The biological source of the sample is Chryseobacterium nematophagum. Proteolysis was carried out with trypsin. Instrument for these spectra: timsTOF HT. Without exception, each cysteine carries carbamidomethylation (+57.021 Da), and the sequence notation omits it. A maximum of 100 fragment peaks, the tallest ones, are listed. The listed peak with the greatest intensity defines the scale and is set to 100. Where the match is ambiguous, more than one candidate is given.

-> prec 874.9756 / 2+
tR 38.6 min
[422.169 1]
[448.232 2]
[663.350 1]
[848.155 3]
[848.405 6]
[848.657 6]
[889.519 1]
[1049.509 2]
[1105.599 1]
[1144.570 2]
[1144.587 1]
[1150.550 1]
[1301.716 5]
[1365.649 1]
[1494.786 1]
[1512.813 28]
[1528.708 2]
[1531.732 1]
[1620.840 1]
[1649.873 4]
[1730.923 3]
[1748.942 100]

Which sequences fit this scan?
* VHPNPVTDILKIDCK: 99%

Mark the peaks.
422.169,y3
663.350,y5
889.519,y7
1105.599,y9
1301.716,y11
1512.813,y13
1649.873,y14
448.232,b4
1748.942,precursor

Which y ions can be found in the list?
y3, y5, y7, y9, y11, y13 and y14.

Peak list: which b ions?
b4.

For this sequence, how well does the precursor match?
Taking 874.9718 as the calculated m/z, the error equals +4.3 ppm.